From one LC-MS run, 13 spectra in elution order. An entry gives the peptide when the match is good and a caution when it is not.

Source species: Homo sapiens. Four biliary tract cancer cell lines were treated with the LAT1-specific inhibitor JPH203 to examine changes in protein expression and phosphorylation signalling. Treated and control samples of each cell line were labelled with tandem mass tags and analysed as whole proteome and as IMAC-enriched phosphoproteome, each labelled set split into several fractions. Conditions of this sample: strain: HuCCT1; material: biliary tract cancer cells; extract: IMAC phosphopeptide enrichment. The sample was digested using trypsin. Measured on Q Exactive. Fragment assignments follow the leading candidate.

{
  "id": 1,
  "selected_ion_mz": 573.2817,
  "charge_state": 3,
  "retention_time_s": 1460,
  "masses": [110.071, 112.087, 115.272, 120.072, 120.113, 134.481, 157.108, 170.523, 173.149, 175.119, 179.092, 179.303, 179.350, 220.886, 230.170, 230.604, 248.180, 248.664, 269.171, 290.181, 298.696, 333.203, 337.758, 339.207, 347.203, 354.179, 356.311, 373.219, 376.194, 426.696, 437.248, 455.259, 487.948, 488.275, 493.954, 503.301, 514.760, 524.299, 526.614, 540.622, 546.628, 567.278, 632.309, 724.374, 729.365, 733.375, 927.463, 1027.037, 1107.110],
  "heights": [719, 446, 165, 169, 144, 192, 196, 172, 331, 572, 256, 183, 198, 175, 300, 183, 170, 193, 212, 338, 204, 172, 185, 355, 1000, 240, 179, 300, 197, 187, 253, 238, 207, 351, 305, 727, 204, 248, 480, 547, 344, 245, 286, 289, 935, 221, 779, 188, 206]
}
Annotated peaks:
175.12 y1
376.19 y3
632.31 y5
729.37 y6
927.46 y8
157.11 y1-H2O
347.20 b4-H3PO4²⁺
540.62 prec-H3PO4³⁺
567.28 prec-H2O³⁺
354.18 int. PQQ
110.07 imm(H)
112.09 imm(R-NH3)
230.17 cleaved tag
Ranked matches:
  (tmt)-TRHS(ph)PTPQQSNR (80%)
  (tmt)-T(ph)RHSPTPQQSNR (10%)
The site of the modification is ambiguous.
Protein match: Serine/arginine repetitive matrix protein 1 (SRRM1, Q8IYB3)

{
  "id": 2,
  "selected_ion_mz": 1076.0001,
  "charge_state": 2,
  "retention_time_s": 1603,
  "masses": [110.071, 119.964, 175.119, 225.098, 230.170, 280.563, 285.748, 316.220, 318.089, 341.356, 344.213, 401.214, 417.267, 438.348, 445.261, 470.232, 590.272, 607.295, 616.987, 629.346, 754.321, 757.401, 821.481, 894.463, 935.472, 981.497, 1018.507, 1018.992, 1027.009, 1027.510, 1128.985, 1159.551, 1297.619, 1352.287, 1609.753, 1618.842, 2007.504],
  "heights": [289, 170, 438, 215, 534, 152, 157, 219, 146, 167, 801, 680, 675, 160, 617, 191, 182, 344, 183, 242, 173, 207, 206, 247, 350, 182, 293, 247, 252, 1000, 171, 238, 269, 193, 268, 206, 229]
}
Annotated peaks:
175.12 y1
401.21 y3
344.21 b1
445.26 b2
629.35 b4
757.40 b5
894.46 b6
981.50 b7
470.23 y4-H3PO4
607.30 y5-H3PO4
935.47 y8-H3PO4
1159.55 y10-H3PO4
316.22 a1
417.27 a2
1027.01 prec-H3PO4²⁺
225.10 int. HS
110.07 imm(H)
230.17 cleaved tag
Ranked matches:
  (tmt)-NTPSQHSHSIQHS(ph)PER (98%)
Intensity explained: 60%; Protein match: Bcl-2-associated transcription factor 1 (BCLAF1, Q9NYF8)

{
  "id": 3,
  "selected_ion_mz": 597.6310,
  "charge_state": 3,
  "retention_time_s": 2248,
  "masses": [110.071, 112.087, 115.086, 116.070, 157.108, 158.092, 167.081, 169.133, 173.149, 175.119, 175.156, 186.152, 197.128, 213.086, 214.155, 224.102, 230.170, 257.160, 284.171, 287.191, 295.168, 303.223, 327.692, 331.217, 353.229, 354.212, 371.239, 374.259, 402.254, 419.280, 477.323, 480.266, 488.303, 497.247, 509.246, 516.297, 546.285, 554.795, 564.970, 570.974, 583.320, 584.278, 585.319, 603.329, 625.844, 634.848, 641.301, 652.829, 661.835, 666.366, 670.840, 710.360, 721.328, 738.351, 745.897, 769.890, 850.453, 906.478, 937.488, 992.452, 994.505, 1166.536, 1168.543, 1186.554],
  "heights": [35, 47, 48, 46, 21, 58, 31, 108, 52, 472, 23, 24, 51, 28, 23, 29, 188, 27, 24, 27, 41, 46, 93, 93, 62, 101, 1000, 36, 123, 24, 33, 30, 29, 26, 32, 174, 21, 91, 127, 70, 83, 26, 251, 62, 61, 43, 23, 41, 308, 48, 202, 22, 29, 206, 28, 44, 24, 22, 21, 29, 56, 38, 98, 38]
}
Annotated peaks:
175.12 y1
371.24 y3
583.32 y5
554.80 y11²⁺
331.22 b1
402.25 b2
516.30 b3
157.11 y1-H2O
158.09 y1-NH3
257.16 y2-NH3
353.23 y3-H2O
354.21 y3-NH3
850.45 y8-NH3
937.49 y9-NH3
994.51 y10-NH3
546.29 y11-NH3²⁺
585.32 b4-H3PO4
661.84 b12-H3PO4²⁺
710.36 b13-H3PO4²⁺
303.22 a1
374.26 a2
488.30 a3
564.97 prec-H3PO4³⁺
169.13 int. PV-CO
197.13 int. PV
213.09 int. PD
112.09 imm(R-NH3)
230.17 cleaved tag
Ranked matches:
  (tmt)-TANS(ph)PGSGARPDPVR (99%)
Intensity explained: 68%; Protein match: Probable ATP-dependent RNA helicase DDX10 (DDX10, Q13206)

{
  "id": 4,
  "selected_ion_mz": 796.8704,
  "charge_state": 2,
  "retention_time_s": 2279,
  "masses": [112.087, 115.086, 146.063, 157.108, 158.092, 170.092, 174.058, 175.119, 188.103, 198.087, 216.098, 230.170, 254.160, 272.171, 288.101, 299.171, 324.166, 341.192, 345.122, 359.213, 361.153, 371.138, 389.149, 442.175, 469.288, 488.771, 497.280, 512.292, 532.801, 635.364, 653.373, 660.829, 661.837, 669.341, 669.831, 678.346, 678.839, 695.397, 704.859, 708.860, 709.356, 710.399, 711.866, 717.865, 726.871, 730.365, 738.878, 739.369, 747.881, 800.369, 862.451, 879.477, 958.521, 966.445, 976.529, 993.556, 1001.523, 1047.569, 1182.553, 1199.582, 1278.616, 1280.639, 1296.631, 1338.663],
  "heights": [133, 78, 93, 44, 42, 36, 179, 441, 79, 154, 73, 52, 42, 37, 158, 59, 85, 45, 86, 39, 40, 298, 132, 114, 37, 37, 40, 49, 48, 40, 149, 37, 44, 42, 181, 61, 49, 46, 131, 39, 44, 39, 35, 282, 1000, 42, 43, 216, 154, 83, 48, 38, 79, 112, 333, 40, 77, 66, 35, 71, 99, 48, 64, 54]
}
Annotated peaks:
175.12 y1
174.06 b1
288.10 b2
389.15 b3
800.37 b7
157.11 y1-H2O
158.09 y1-NH3
512.29 y4-NH3
695.40 y6-H3PO4
371.14 b3-H2O
442.18 b4-H2O
966.45 b9-H3PO4
660.83 b12-H3PO4²⁺
146.06 a1
361.15 a3
747.88 prec-H3PO4²⁺
341.19 int. PSR
112.09 imm(R-NH3)
Ranked matches:
  (ac)-MNTAPSRPS(ph)PTRR (98%)
Intensity explained: 33%; Protein match: Nuclear receptor coactivator 5 (NCOA5, Q9HCD5)

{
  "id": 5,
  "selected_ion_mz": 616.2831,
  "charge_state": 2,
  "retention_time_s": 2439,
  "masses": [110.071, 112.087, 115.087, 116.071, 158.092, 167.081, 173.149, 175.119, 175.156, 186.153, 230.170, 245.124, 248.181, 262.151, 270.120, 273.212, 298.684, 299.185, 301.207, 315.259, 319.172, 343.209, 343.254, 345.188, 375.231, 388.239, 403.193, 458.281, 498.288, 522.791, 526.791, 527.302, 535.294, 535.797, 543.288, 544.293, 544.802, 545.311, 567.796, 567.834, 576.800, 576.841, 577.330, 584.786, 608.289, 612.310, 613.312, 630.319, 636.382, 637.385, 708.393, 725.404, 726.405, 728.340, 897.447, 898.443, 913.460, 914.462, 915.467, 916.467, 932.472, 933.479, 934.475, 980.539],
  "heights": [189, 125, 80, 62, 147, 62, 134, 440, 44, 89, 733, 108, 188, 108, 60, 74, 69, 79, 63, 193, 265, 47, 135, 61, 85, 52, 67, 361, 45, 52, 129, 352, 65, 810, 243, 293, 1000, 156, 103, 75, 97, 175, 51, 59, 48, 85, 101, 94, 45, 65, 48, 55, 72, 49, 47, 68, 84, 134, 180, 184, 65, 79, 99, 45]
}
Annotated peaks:
175.12 y1
262.15 y2
343.25 b1
458.28 b2
158.09 y1-NH3
245.12 y2-NH3
345.19 y3-CH4SO
543.29 y5-CH4SO
527.30 b3-H3PO4
725.40 b5-H3PO4
315.26 a1
112.09 imm(R-NH3)
230.17 cleaved tag
Ranked matches:
  (tmt)-LDS(ph)PTM(ox)SR (55%)
  (tmt)-LDSPT(ph)M(ox)SR (45%)
The site of the modification is ambiguous.
Protein match: Sodium/hydrogen exchanger 1 (SLC9A1, P19634)

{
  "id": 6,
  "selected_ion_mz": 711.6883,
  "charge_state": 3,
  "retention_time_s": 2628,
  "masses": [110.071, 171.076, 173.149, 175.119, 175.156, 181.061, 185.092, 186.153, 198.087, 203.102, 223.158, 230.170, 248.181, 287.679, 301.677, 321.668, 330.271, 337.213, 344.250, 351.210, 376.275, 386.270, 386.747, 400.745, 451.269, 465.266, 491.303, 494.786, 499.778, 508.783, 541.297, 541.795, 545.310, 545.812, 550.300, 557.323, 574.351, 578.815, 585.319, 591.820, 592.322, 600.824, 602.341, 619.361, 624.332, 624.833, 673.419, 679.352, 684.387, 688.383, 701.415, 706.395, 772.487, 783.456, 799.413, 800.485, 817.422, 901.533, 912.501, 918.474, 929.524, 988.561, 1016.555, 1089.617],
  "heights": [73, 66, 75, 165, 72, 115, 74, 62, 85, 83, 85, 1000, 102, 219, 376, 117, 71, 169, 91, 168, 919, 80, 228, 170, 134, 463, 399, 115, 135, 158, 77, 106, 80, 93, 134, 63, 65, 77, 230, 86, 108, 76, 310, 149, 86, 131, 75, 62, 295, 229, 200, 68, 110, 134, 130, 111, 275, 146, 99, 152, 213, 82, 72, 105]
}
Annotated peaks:
376.28 y1
491.30 y2
619.36 y3
706.40 y4
386.27 b1
602.34 b3
301.68 b3²⁺
701.42 b4
351.21 b4²⁺
800.49 b5
400.75 b5²⁺
929.52 b6
465.27 b6²⁺
1016.56 b7
508.78 b7²⁺
688.38 y4-H2O
817.42 y5-H2O
918.47 y6-H2O
585.32 b3-NH3
684.39 b4-NH3
783.46 b5-NH3
912.50 b6-NH3
499.78 b7-H2O²⁺
550.30 b8-H3PO4²⁺
600.82 b9-H3PO4²⁺
574.35 a3
673.42 a4
772.49 a5
901.53 a6
988.56 a7
230.17 cleaved tag
Ranked matches:
  (tmt)-RSEVVEST(ph)TESQDK(tmt) (55%)
  (tmt)-RSEVVESTT(ph)ESQDK(tmt) (30%)
  (tmt)-RSEVVESTTES(ph)QDK(tmt) (5%)
  (tmt)-RSEVVES(ph)TTESQDK(tmt) (5%)
The site of the modification is ambiguous.
Protein match: Telomere-associated protein RIF1 (RIF1, Q5UIP0)

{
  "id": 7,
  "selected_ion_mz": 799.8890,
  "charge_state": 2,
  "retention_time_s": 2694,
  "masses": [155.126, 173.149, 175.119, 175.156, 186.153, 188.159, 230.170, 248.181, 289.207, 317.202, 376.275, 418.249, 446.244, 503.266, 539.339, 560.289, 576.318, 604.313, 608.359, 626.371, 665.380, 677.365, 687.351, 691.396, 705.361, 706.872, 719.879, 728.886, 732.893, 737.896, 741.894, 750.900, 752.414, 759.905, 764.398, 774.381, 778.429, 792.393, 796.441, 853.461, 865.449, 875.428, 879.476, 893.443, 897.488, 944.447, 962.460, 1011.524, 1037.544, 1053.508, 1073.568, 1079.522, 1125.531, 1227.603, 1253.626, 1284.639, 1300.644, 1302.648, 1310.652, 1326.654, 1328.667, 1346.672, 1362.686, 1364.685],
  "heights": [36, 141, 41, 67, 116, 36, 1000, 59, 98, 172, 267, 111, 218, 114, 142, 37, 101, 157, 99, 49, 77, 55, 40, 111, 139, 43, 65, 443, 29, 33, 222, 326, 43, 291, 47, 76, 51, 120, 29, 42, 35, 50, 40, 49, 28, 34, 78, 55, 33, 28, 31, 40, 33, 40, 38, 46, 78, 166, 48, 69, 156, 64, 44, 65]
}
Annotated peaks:
376.28 y1
539.34 y2
317.20 b1
446.24 b2
503.27 b3
604.31 b4
705.36 b5
792.39 b6
893.44 b7
608.36 y3-H3PO4
796.44 y5-H3PO4
897.49 y6-H3PO4
687.35 b5-H2O
774.38 b6-H2O
875.43 b7-H2O
962.46 b8-H3PO4
1125.53 b9-H3PO4
289.21 a1
418.25 a2
576.32 a4
677.37 a5
764.40 a6
865.45 a7
750.90 prec-H3PO4²⁺
230.17 cleaved tag
Ranked matches:
  (tmt)-SEGTTSTS(ph)YK(tmt) (80%)
  (tmt)-SEGTTST(ph)SYK(tmt) (15%)
The site of the modification is ambiguous.
Protein match: Palmitoyltransferase ZDHHC5 (ZDHHC5, Q9C0B5)

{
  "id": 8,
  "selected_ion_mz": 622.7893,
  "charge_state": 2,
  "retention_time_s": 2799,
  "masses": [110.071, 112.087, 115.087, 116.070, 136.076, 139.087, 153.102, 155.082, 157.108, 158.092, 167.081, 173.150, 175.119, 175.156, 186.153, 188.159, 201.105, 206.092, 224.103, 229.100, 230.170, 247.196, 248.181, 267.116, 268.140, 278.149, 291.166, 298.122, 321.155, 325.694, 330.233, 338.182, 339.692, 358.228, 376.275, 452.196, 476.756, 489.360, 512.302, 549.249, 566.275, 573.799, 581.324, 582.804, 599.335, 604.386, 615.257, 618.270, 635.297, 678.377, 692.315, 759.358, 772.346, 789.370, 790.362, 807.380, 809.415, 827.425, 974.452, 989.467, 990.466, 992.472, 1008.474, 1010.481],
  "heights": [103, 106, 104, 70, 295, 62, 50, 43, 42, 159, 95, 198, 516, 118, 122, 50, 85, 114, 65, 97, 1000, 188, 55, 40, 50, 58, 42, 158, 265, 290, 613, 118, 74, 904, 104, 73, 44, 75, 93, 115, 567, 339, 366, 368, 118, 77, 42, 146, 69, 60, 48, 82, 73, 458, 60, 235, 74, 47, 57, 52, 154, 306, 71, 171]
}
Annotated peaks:
175.12 y1
338.18 y2
566.28 y4
358.23 b1
512.30 b3
157.11 y1-H2O
158.09 y1-NH3
321.16 y2-NH3
452.20 y3-NH3
549.25 y4-NH3
635.30 y5-H3PO4
692.32 y6-H3PO4
789.37 y7-H3PO4
581.32 b4-H3PO4
678.38 b5-H3PO4
809.42 b6-H3PO4
330.23 a1
573.80 prec-H3PO4²⁺
155.08 int. PG
201.11 int. PM-CO
229.10 int. PM
112.09 imm(R-NH3)
136.08 imm(Y)
230.17 cleaved tag
Ranked matches:
  (tmt)-QPGS(ph)PMYR (99%)
Intensity explained: 60%; Protein match: Ubiquitin carboxyl-terminal hydrolase 36 (USP36, Q9P275)

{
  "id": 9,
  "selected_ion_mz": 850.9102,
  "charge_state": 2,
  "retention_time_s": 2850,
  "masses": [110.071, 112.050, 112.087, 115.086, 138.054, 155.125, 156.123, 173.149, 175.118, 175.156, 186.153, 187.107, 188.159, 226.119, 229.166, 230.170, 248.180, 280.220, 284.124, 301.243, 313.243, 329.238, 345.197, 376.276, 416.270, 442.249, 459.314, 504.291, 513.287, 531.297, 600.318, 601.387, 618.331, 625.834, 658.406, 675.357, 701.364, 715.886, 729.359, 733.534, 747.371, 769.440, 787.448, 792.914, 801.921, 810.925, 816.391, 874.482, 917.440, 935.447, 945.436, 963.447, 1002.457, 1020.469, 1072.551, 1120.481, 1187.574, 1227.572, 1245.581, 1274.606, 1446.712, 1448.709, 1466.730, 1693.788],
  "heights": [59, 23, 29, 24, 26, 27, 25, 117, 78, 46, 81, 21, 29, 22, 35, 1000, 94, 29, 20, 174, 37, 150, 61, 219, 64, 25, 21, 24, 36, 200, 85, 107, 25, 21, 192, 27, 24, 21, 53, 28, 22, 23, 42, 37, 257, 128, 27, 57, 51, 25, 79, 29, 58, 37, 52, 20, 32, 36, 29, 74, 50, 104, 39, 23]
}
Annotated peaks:
376.28 y1
601.39 y3
658.41 y4
787.45 y5
329.24 b1
416.27 b2
531.30 b3
618.33 b4
747.37 b5
769.44 y5-H2O
1072.55 y8-H3PO4
1187.57 y9-H3PO4
1274.61 y10-H3PO4
513.29 b3-H2O
600.32 b4-H2O
729.36 b5-H2O
816.39 b6-H3PO4
945.44 b7-H3PO4
1002.46 b8-H3PO4
1227.57 b10-H3PO4
301.24 a1
801.92 prec-H3PO4²⁺
226.12 int. PQ
284.12 int. EGP
230.17 cleaved tag
Ranked matches:
  (tmt)-VSDSES(ph)EGPQK(tmt) (80%)
  (tmt)-VSDS(ph)ESEGPQK(tmt) (20%)
The site of the modification is ambiguous.
Protein match: Protein IWS1 homolog (IWS1, Q96ST2)

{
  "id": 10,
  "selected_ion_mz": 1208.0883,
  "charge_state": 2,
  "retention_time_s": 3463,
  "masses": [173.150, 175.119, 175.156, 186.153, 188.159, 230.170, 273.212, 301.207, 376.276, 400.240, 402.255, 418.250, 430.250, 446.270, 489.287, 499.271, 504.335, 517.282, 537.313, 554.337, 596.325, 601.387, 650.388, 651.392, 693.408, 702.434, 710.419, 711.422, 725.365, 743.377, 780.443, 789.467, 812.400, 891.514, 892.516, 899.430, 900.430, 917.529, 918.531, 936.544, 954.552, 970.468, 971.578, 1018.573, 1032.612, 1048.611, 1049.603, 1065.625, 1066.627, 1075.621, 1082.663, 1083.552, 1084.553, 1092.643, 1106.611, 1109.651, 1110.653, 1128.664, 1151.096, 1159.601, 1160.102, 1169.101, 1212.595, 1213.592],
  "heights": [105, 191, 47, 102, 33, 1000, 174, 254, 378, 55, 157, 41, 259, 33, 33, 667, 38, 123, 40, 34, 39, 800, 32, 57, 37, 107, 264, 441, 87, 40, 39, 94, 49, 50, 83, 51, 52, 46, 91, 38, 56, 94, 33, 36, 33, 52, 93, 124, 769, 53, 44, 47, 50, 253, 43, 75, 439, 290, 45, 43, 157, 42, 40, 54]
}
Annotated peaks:
376.28 y1
504.34 y2
601.39 y3
702.43 y4
789.47 y5
917.53 y6
1018.57 y7
301.21 b1
430.25 b2
517.28 b3
743.38 b5
499.27 b3-H2O
596.33 b4-H2O
725.37 b5-H2O
812.40 b6-H3PO4
899.43 b7-H3PO4
970.47 b8-H3PO4
1083.55 b9-H3PO4
1212.60 b10-H3PO4
273.21 a1
402.26 a2
489.29 a3
230.17 cleaved tag
900.43 b7-H3PO4 iso1
1084.55 b9-H3PO4 iso1
1213.59 b10-H3PO4 iso1
Ranked matches:
  (tmt)-AESPES(ph)SAIESTQSTPQK(tmt) (65%)
  (tmt)-AESPESS(ph)AIESTQSTPQK(tmt) (30%)
The site of the modification is ambiguous.
Protein match: Sister chromatid cohesion protein PDS5 homolog B (PDS5B, Q9NTI5)

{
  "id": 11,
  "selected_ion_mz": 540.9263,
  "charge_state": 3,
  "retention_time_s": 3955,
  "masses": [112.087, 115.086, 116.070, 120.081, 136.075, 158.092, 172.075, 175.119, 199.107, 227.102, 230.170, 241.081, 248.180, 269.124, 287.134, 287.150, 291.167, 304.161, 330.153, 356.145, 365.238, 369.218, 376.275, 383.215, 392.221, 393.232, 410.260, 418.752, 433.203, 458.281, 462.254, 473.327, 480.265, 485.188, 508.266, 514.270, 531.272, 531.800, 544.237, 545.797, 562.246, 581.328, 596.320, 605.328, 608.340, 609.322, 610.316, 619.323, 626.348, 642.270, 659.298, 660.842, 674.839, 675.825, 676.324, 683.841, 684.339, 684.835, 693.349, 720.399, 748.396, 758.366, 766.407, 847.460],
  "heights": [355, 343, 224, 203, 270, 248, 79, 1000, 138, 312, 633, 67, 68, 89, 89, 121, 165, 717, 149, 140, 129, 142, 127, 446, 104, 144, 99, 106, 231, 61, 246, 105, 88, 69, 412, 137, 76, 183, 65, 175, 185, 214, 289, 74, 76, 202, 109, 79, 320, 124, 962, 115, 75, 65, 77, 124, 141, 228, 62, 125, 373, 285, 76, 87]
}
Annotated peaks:
175.12 y1
304.16 y2
433.20 y3
562.25 y4
659.30 y5
330.15 y5²⁺
758.37 y6
531.27 y8²⁺
393.23 b1
158.09 y1-NH3
287.13 y2-NH3
544.24 y4-H2O
642.27 y5-NH3
462.25 b2-H3PO4
609.32 b3-H3PO4
383.22 b4-H3PO4²⁺
545.80 b7-H3PO4²⁺
610.32 b8-H3PO4²⁺
674.84 b9-H3PO4²⁺
365.24 a1
508.27 prec-H3PO4³⁺
199.11 int. PE-CO
227.10 int. PE
356.15 int. PEE
485.19 int. PEEE
112.09 imm(R-NH3)
120.08 imm(F)
136.08 imm(Y)
230.17 cleaved tag
Ranked matches:
  (tmt)-YS(ph)FRVPEEER (99%)
Intensity explained: 63%; Protein match: Serine/threonine-protein kinase MRCK alpha (CDC42BPA, Q5VT25)

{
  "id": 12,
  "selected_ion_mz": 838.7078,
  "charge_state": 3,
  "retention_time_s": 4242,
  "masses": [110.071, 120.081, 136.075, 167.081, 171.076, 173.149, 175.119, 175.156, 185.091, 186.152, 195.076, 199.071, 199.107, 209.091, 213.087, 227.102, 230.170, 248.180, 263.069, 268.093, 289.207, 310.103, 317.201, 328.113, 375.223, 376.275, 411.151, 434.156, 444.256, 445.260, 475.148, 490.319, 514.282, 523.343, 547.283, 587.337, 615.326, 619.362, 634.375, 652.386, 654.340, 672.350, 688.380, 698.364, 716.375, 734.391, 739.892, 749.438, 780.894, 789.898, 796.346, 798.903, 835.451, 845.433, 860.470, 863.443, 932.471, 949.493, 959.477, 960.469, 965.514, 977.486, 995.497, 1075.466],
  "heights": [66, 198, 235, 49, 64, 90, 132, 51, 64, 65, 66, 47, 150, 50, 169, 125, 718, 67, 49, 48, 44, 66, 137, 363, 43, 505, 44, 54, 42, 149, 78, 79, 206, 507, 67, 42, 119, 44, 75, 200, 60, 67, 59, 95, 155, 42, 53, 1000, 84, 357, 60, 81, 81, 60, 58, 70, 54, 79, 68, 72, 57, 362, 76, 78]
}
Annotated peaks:
376.28 y1
523.34 y2
652.39 y3
749.44 y4
375.22 y4²⁺
965.51 y6
317.20 b1
445.26 b2
1075.47 b7
634.38 y3-H2O
860.47 y5-H2O
514.28 b3-H3PO4
615.33 b4-H3PO4
716.38 b5-H3PO4
796.35 b5-H2O
863.44 b6-H3PO4
977.49 b7-H3PO4
289.21 a1
185.09 int. PD-CO
199.11 int. EP-CO
209.09 int. EP-H2O
213.09 int. PD
227.10 int. EP
263.07 int. DM(ox)
328.11 int. PDD
475.15 int. PDDM(ox)
120.08 imm(F)
230.17 cleaved tag
Ranked matches:
  (tmt)-SQS(ph)TTFNPDDM(ox)SEPEFK(tmt) (75%)
  (tmt)-SQST(ph)TFNPDDM(ox)SEPEFK(tmt) (15%)
  (tmt)-SQSTT(ph)FNPDDM(ox)SEPEFK(tmt) (10%)
The site of the modification is ambiguous.
Protein match: Liprin-beta-1 (PPFIBP1, Q86W92)

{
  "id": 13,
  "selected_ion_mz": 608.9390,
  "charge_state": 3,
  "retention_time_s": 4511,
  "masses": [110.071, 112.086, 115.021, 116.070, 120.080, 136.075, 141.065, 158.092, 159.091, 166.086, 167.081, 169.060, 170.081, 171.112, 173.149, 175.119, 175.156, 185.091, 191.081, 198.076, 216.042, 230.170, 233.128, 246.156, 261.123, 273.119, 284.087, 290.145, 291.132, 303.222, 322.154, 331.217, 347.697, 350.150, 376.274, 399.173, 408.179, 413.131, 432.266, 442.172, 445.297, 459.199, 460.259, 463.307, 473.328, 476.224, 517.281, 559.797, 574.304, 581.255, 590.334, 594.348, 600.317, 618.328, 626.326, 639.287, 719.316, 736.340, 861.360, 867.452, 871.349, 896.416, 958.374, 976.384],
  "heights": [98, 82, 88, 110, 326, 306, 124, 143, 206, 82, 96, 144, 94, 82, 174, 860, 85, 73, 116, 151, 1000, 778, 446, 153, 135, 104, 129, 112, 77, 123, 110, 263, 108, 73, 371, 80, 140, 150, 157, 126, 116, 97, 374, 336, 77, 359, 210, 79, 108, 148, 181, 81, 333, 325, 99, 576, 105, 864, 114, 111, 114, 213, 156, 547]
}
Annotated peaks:
175.12 y1
290.15 y2
476.22 y3
639.29 y4
736.34 y5
331.22 b1
460.26 b2
517.28 b3
618.33 b4
861.36 b5
976.38 b6
158.09 y1-NH3
273.12 y2-NH3
459.20 y3-NH3
719.32 y5-NH3
600.32 b4-H2O
958.37 b6-H2O
303.22 a1
432.27 a2
590.33 a4
233.13 int. PY-CO
261.12 int. PY
322.15 int. YW-CO
350.15 int. YW
112.09 imm(R-NH3)
136.08 imm(Y)
159.09 imm(W)
216.04 imm(Y(ph))
230.17 cleaved tag
Ranked matches:
  (tmt)-TEGTY(ph)DLPYWDR (98%)
Intensity explained: 66%; Protein match: Discoidin, CUB and LCCL domain-containing protein 2 (DCBLD2, Q96PD2)